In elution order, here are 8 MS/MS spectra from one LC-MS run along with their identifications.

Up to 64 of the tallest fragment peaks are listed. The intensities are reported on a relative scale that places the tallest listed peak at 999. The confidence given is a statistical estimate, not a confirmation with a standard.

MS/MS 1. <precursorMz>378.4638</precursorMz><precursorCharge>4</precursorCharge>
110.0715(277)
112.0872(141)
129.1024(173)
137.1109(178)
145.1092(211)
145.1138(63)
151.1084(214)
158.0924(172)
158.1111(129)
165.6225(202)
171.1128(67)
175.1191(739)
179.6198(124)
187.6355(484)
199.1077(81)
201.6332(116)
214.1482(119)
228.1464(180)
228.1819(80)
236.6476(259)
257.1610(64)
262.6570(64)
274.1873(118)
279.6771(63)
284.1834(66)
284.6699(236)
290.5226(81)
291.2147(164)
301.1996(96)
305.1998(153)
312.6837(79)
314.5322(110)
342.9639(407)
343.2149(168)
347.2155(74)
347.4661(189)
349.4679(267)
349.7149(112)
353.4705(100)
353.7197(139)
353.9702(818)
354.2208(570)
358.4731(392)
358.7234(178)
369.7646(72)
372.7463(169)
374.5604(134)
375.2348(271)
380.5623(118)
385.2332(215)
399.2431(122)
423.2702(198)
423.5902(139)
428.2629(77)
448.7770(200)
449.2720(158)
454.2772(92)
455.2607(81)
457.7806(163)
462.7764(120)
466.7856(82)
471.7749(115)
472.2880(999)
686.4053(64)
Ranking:
  (+144.10)-RTPS(+79.97)TK(+144.10)PTVR [85%]
  (+144.10)-RTPST(+79.97)K(+144.10)PTVR [5%]
  (+144.10)-RT(+79.97)PSTK(+144.10)PTVR [5%]
Intensity explained: 49%
Protein: Protein MTSS 2 (Mtss2, Q6P9S0)
Residues: 529-538
Protein's organism: Mus musculus
Neutral mass: 1509.826 Da
Identified fragments, assuming the first: y1 +R at 175.1191 | y2 +V at 274.1873 | y3 +T at 375.2348 | y4 +P at 472.2880 | y4 2+ at 236.6476 | y5 2+ +K(+144.10) at 372.7463 | y6 2+ +T at 423.2702 | b1 2+ +(+144.10)-R at 151.1084 | b2 2+ +T at 201.6332 | y1-NH3 at 158.0924 | y2-NH3 at 257.1610 | y4-H2O at 454.2772 | y4-NH3 at 455.2607 | y7-H3PO4 2+ at 457.7806 | b2-NH3 at 385.2332 | b4-H3PO4 2+ at 284.6699 | precursor-H3PO4 4+ at 353.9702 | int. TP-CO at 171.1128 | int. TP at 199.1077 | R-NH3 immonium at 112.0872 | cleaved tag at 145.1092 | precursor-H3PO4 4+ 13C at 354.2208

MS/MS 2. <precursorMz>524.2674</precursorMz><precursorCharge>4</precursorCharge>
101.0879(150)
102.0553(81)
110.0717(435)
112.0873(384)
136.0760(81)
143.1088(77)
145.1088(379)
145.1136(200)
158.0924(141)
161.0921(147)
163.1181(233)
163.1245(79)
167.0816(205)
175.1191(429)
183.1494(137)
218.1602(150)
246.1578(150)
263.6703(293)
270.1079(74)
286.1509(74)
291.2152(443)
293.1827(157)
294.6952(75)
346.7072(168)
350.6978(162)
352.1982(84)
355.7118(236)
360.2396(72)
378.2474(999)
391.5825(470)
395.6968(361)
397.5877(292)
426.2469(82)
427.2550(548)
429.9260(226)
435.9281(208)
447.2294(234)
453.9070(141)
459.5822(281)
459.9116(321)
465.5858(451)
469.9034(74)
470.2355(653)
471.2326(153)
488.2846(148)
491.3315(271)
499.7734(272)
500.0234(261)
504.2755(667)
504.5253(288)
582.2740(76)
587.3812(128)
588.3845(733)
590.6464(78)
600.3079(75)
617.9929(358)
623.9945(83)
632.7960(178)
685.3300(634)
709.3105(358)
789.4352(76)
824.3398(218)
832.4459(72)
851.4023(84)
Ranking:
  (+144.10)-TSSSSDDSK(+144.10)RS(+79.97)PLSK(+144.10) [85%]
  (+144.10)-TSSSSDDS(+79.97)K(+144.10)RSPLSK(+144.10) [5%]
Intensity explained: 32%
Protein: Palmitoyltransferase ZDHHC5 (Zdhhc5, Q8VDZ4)
Residues: 583-597
Protein's organism: Mus musculus
Neutral mass: 2093.040 Da
Identified fragments, assuming the first: y1 +K(+144.10) at 291.2152 | y2 +S at 378.2474 | y3 +L at 491.3315 | y4 +P at 588.3845 | y4 2+ at 294.6952 | b1 +(+144.10)-T at 246.1578 | b6 at 709.3105 | b7 +D at 824.3398 | b10 3+ +SK(+144.10)R at 447.2294 | y2-H2O at 360.2396 | y13-H3PO4 2+ at 832.4459 | a1 at 218.1602 | precursor-H3PO4 4+ at 499.7734 | R-NH3 immonium at 112.0873 | cleaved tag at 145.1088 | precursor-H3PO4 4+ 13C at 500.0234

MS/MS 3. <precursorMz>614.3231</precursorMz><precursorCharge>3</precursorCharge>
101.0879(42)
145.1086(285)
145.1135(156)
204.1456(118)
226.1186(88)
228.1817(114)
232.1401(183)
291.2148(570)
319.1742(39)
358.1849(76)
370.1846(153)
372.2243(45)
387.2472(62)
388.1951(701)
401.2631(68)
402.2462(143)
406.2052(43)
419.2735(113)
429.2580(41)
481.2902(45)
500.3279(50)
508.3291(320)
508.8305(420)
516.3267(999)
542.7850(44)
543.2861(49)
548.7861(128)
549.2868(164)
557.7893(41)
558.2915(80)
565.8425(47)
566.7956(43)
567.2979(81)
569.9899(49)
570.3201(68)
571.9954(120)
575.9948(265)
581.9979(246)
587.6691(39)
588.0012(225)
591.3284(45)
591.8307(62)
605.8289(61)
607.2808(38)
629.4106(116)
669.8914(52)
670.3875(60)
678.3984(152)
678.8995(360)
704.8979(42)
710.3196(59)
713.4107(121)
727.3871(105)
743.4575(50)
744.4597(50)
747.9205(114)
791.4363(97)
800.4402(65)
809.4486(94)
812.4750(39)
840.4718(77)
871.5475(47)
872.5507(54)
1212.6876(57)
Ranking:
  (+144.10)-SSS(+79.97)PQDK(+144.10)NLPQK(+144.10) [95%]
Intensity explained: 52%
Protein: E3 ubiquitin-protein ligase MYCBP2 (Mycbp2, Q7TPH6)
Residues: 2914-2925
Protein's organism: Mus musculus
Neutral mass: 1839.947 Da
Identified fragments: y1 +K(+144.10) at 291.2148 | y2 +Q at 419.2735 | y3 +P at 516.3267 | y4 +L at 629.4106 | y5 +N at 743.4575 | y6 2+ +K(+144.10) at 508.3291 | y7 2+ +D at 565.8425 | y9 2+ +PQ at 678.3984 | b1 +(+144.10)-S at 232.1401 | b2 +S at 319.1742 | y2-H2O at 401.2631 | y2-NH3 at 402.2462 | y9-NH3 2+ at 669.8914 | b3-H3PO4 at 388.1951 | b8-H3PO4 2+ at 557.7893 | a1 at 204.1456 | int. PQ at 226.1186 | int. K(+144.10)N at 387.2472 | int. K(+144.10)NL at 500.3279 | int. PQDK(+144.10)N at 727.3871 | int. PQDK(+144.10)NL at 840.4718 | cleaved tag at 145.1086 | y9-NH3 2+ 13C at 670.3875

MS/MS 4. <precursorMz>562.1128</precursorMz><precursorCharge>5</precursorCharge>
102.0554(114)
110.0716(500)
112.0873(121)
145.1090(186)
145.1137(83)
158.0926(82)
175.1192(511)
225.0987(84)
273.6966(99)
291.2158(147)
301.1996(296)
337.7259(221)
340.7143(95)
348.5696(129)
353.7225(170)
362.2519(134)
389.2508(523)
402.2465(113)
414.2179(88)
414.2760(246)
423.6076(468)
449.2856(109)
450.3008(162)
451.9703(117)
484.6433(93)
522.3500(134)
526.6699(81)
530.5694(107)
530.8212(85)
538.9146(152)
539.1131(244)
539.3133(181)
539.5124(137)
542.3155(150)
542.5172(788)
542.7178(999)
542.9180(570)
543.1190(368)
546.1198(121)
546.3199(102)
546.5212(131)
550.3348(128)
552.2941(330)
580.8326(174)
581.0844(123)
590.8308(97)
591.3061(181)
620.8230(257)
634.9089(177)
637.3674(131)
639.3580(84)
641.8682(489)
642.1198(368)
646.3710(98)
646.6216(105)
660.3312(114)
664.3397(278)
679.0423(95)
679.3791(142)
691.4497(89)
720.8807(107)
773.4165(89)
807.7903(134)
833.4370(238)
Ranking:
  (+144.10)-SAVK(+144.10)PK(+144.10)PQLSHSSRLS(+79.97)SDLTR [85%]
  (+144.10)-SAVK(+144.10)PK(+144.10)PQLSHSSRLSS(+79.97)DLTR [5%]
  (+144.10)-SAVK(+144.10)PK(+144.10)PQLSHSS(+79.97)RLSSDLTR [5%]
Intensity explained: 58%
Protein: E3 ubiquitin-protein ligase RBBP6 (Rbbp6, P97868)
Residues: 1610-1630
Protein's organism: Mus musculus
Neutral mass: 2805.528 Da
Identified fragments, assuming the first: y1 +R at 175.1192 | y3 +LT at 389.2508 | y5 +SD at 591.3061 | b3 +(+144.10)-SAV at 402.2465 | b4 2+ +K(+144.10) at 337.7259 | b6 2+ +PK(+144.10) at 522.3500 | b6 3+ at 348.5696 | b8 2+ +PQ at 634.9089 | b8 3+ at 423.6076 | b9 2+ +L at 691.4497 | y1-NH3 at 158.0926 | y6-H3PO4 at 660.3312 | y7-H3PO4 at 773.4165 | y10-H3PO4 2+ at 552.2941 | y11-H3PO4 2+ at 620.8230 | y12-H3PO4 2+ at 664.3397 | y13-H3PO4 2+ at 720.8807 | y15-H3PO4 2+ at 833.4370 | precursor-H3PO4 5+ at 542.5172 | int. SH at 225.0987 | H immonium at 110.0716 | R-NH3 immonium at 112.0873 | cleaved tag at 145.1090 | precursor-H3PO4 5+ 13C at 542.7178 | precursor-H3PO4 5+ 13C2 at 542.9180 | precursor-H3PO4 5+ 13C3 at 543.1190

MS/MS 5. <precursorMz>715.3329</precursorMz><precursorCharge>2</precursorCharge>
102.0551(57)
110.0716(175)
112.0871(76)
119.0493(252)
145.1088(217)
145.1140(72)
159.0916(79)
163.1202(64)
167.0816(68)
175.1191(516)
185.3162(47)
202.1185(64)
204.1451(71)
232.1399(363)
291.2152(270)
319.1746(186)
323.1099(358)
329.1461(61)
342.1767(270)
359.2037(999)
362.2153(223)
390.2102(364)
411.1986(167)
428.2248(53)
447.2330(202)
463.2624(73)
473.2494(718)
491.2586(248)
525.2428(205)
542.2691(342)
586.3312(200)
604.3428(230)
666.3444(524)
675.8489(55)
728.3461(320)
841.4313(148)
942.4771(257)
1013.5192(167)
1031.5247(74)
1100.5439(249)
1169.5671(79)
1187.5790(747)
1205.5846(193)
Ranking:
  (+144.10)-SSATLWNS(+79.97)PSR [99%]
Intensity explained: 68%
Protein: MAP7 domain-containing protein 1 (Map7d1, A2AJI0)
Residues: 275-285
Protein's organism: Mus musculus
Neutral mass: 1428.651 Da
Identified fragments: y1 +R at 175.1191 | y3 +PS at 359.2037 | b1 +(+144.10)-S at 232.1399 | b2 +S at 319.1746 | b3 +A at 390.2102 | b4 +T at 491.2586 | b5 +L at 604.3428 | y3-NH3 at 342.1767 | y4-H3PO4 at 428.2248 | y5-H3PO4 at 542.2691 | y6-H3PO4 at 728.3461 | y7-H3PO4 at 841.4313 | y8-H3PO4 at 942.4771 | y9-H3PO4 at 1013.5192 | y10-H3PO4 at 1100.5439 | b4-H2O at 473.2494 | b5-H2O at 586.3312 | a1 at 204.1451 | a3 at 362.2153 | a4 at 463.2624 | precursor-H3PO4 2+ at 666.3444 | R-NH3 immonium at 112.0871 | W immonium at 159.0916 | cleaved tag at 145.1088

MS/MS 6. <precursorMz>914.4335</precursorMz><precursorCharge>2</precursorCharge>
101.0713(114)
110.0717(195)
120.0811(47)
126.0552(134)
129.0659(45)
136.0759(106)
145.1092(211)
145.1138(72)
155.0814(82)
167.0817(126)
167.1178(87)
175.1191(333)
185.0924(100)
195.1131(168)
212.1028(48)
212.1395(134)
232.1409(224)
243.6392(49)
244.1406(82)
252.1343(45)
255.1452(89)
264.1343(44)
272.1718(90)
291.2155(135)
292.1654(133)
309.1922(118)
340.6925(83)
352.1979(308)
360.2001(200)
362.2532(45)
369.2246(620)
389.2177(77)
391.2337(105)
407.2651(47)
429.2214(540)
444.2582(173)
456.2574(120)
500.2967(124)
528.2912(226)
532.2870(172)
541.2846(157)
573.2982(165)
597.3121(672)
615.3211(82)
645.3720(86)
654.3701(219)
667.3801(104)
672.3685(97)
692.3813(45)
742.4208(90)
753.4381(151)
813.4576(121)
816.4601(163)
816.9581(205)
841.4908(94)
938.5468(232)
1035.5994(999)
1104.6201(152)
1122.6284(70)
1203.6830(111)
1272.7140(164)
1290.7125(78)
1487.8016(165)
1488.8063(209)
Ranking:
  (+144.10)-SQS(+79.97)VS(+79.97)PPPVLYPPR [99%]
Intensity explained: 53%
Protein: DENN domain-containing protein 2B (Dennd2b, Q924W7)
Residues: 28-41
Protein's organism: Mus musculus
Neutral mass: 1826.852 Da
Identified fragments: y1 +R at 175.1191 | y2 +P at 272.1718 | y3 +P at 369.2246 | y4 +Y at 532.2870 | y5 +L at 645.3720 | y7 +PV at 841.4908 | y8 +P at 938.5468 | y9 +P at 1035.5994 | b1 +(+144.10)-S at 232.1409 | b2 +Q at 360.2001 | y2-NH3 at 255.1452 | y3-NH3 at 352.1979 | y10-H3PO4 at 1104.6201 | y11-H3PO4 at 1203.6830 | b3-H3PO4 at 429.2214 | b4-H3PO4 at 528.2912 | int. PP-CO at 167.1178 | int. PP at 195.1131 | int. PPP at 292.1654 | int. PPPV at 391.2337 | int. PPVL at 407.2651 | int. PPPVLY at 667.3801 | Q immonium at 101.0713 | Y immonium at 136.0759 | cleaved tag at 145.1092

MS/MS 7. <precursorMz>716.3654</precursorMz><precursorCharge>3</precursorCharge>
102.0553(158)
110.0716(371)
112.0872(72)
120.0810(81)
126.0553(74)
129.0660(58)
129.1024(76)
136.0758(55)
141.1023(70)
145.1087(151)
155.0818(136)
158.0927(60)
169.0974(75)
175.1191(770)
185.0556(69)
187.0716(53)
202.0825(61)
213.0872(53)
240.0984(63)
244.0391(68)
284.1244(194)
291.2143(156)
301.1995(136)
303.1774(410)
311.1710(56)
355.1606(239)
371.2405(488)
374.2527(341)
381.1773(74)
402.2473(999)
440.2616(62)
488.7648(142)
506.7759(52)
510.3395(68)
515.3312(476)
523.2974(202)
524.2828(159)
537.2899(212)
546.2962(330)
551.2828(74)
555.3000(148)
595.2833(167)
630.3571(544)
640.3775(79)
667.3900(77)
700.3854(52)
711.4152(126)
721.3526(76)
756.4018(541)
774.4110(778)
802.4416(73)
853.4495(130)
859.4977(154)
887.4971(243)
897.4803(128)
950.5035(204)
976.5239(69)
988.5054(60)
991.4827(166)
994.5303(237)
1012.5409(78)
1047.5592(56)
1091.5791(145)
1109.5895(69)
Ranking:
  (+144.10)-SAVLDSGLAPPGEAVTS(+79.97)PVR [98%]
Intensity explained: 71%
Protein: MICAL-like protein 2 (Micall2, Q3TN34)
Residues: 816-835
Protein's organism: Mus musculus
Neutral mass: 2146.074 Da
Identified fragments: y1 +R at 175.1191 | y3 +PV at 371.2405 | y11 2+ at 595.2833 | b2 +(+144.10)-SA at 303.1774 | b3 +V at 402.2473 | b4 +L at 515.3312 | b5 +D at 630.3571 | b7 +SG at 774.4110 | b8 +L at 887.4971 | y1-NH3 at 158.0927 | y4-H3PO4 at 440.2616 | y6-H3PO4 at 640.3775 | y7-H3PO4 at 711.4152 | y9-H3PO4 at 897.4803 | y10-H3PO4 at 994.5303 | y11-H3PO4 at 1091.5791 | y11-H3PO4 2+ at 546.2962 | b7-H2O at 756.4018 | a3 at 374.2527 | a8 at 859.4977 | int. AP-CO at 141.1023 | int. PG at 155.0818 | int. AP at 169.0974 | int. GE at 187.0716 | int. PGE at 284.1244 | int. PGEA at 355.1606 | int. PPGE at 381.1773 | int. PPGEAV at 551.2828 | E immonium at 102.0553 | R-NH3 immonium at 112.0872 | cleaved tag at 145.1087

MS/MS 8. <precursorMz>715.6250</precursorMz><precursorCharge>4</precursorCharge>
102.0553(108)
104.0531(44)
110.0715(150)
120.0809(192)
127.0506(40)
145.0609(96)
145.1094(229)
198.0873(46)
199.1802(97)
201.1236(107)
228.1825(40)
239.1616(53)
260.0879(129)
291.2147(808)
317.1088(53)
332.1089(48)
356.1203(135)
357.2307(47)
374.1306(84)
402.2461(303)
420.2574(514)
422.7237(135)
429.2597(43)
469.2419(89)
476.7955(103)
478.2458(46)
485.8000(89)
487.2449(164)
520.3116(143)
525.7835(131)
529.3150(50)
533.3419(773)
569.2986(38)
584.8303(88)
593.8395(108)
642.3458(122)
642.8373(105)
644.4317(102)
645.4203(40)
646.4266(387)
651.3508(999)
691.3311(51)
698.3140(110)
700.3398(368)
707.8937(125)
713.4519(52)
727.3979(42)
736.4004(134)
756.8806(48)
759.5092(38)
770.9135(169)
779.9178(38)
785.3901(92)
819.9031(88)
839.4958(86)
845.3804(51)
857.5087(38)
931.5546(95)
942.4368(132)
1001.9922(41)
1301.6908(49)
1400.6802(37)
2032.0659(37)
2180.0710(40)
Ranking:
  (+144.10)-K(+144.10)LNS(+79.97)GSLSEDLGSAGGSGDIILEK(+144.10) [95%]
Intensity explained: 73%
Protein: Histone-lysine N-methyltransferase EHMT2 (Ehmt2, Q9Z148)
Residues: 282-305
Protein's organism: Mus musculus
Neutral mass: 2858.471 Da
Identified fragments: y1 +K(+144.10) at 291.2147 | y2 +E at 420.2574 | y3 +L at 533.3419 | y4 +I at 646.4266 | y5 +I at 759.5092 | y7 +GD at 931.5546 | b3 +(+144.10)-K(+144.10)LN at 644.4317 | b6 2+ +S(+79.97)GS at 478.2458 | b10 2+ at 700.3398 | b11 2+ +L at 756.8806 | b12 2+ +G at 785.3901 | y2-H2O at 402.2461 | b4-H3PO4 at 713.4519 | b4-H3PO4 2+ at 357.2307 | b6-H3PO4 at 857.5087 | b6-H3PO4 2+ at 429.2597 | b6-H2O 2+ at 469.2419 | b7-H3PO4 2+ at 485.8000 | b7-H2O 2+ at 525.7835 | b8-H3PO4 2+ at 529.3150 | b8-H2O 2+ at 569.2986 | b9-H3PO4 2+ at 593.8395 | b10-H3PO4 at 1301.6908 | b10-H3PO4 2+ at 651.3508 | b10-H2O 2+ at 691.3311 | b11-H3PO4 2+ at 707.8937 | b12-H3PO4 2+ at 736.4004 | b13-H3PO4 2+ at 779.9178 | b13-H2O 2+ at 819.9031 | b19-H3PO4 2+ at 1001.9922 | int. GS-H2O at 127.0506 | int. GS at 145.0609 | int. SL at 201.1236 | int. SGD at 260.0879 | int. GSGD at 317.1088 | int. SED at 332.1089 | E immonium at 102.0553 | cleaved tag at 145.1094

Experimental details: The material is from Mus musculus. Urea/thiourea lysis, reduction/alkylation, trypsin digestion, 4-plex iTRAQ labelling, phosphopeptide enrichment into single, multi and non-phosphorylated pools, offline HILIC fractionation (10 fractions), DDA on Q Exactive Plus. Experimental condition: material: primary astrocytes; extract: singly phosphorylated peptides; fraction: 2. Digestion: trypsin.